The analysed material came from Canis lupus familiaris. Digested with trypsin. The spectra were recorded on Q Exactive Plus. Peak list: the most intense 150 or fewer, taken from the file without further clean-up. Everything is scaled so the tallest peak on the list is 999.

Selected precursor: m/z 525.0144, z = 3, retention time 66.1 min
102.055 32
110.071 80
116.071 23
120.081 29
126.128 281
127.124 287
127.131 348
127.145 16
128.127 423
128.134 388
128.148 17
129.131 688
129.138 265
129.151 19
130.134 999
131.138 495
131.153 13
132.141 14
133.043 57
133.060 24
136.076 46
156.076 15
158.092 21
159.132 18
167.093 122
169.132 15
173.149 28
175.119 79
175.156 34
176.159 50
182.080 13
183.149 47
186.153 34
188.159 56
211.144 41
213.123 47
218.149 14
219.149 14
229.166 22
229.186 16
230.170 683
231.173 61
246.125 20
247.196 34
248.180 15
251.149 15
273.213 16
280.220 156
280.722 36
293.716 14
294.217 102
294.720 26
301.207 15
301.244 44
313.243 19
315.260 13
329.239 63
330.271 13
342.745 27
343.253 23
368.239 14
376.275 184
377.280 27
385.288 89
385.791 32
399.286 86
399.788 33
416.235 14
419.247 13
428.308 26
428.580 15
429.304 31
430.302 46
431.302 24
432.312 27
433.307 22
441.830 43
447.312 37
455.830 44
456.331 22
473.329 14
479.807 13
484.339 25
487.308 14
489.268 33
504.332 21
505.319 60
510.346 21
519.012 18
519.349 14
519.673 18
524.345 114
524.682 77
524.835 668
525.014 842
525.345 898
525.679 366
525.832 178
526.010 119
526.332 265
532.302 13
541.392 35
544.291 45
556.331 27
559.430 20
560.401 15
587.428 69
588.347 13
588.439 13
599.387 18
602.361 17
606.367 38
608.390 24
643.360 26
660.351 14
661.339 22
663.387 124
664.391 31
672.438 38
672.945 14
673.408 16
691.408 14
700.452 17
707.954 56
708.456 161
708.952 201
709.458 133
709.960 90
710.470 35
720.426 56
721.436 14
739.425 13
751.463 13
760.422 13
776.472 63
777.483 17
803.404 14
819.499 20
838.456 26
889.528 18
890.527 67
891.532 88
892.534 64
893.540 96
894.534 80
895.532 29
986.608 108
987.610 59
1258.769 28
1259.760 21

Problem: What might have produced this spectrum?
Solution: [TMT6plex]-K[TMT6plex]PLLGTEK[TMT6plex]
Estimated confidence: high, 99%

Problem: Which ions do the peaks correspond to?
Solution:
- reporter, 130.134
- prec^3+i, 525.345
- prec^3, 525.014
- reporter, 129.131
- cleaved tag, 230.170
- reporter, 131.138
- reporter, 128.127
- reporter, 128.134
- prec^3+2i, 525.679
- reporter, 127.131
- reporter, 127.124
- reporter, 126.128
- reporter, 129.138
- y1, 376.275
- y4, 663.387
- prec^3+3i, 526.010
- y7, 986.608
- b1^2, 294.217
- b3^2, 399.286
- b1, 587.428
- y5, 776.472
- cleaved tag+i, 231.173
- y2, 505.319
- y7+i, 987.610
- b4^2, 455.830
- y3, 606.367
- b4-NH3^2, 447.312
- b3^2+i, 399.788
- imm E, 102.055
- y4+i, 664.391
- b2^2, 342.745
- y1+i, 377.280
- b1^2+i, 294.720
- b5^2, 484.339
- b4^2+i, 456.331
- a1, 559.430
- prec-H2O^3, 519.012
- b7^2, 599.387
- reporter+i, 132.141
- prec-H2O^3+i, 519.349
- y2-H2O, 487.308

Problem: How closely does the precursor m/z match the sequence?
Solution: Error in ppm: -0.3 (calculated m/z 525.0146).

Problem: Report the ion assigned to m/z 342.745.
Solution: m/z 342.745 = b2^2; the first 2 residues (KP), charge 2+.

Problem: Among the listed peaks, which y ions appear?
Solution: y1, y2, y3, y4, y5 and y7.